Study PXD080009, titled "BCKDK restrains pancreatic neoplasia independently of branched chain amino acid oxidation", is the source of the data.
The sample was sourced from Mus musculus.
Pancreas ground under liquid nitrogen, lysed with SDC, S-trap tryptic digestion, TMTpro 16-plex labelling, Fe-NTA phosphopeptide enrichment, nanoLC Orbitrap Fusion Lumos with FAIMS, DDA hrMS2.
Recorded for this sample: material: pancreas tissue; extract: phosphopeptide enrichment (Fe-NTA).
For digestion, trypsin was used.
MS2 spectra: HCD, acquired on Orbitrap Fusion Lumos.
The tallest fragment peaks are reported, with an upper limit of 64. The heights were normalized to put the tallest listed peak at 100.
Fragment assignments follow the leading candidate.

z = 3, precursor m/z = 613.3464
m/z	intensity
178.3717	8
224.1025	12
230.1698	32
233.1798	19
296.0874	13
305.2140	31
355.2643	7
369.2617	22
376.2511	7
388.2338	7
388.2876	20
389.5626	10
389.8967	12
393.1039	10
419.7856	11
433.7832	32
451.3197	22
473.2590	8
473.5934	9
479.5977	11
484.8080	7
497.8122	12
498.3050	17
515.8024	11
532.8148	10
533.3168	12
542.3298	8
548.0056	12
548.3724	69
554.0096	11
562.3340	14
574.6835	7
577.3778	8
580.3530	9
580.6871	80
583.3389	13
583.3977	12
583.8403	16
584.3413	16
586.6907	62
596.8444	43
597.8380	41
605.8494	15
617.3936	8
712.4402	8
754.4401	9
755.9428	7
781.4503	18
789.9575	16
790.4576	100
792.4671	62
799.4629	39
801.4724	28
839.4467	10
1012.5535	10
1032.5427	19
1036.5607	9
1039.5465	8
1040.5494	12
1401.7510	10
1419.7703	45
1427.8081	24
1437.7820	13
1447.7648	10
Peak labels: {"y1": 451.3197, "y2": 548.3724, "b1++": 369.2617, "b2++": 433.7832, "b3++": 497.8122, "b4++": 562.3340, "y3-H3PO4": 617.3936, "b5-H3PO4++": 596.8444, "p-H3PO4+++": 580.6871, "intact tag": 305.2140}
Best match: [TMTpro]-K[TMTpro]EQES[Phospho]PK[TMTpro] [very high]
Modifications: a TMTpro tag on the N-terminus, a TMTpro tag on K1, phosphorylation on S5 and a TMTpro tag on K7
Molecular formula: C59[13C]21H136N13[15N]6O26P
Precursor error: +0.3 ppm
Bonds covered: 6 of 6
Protein's organism: Mus musculus
Residues whose order the peaks leave open: none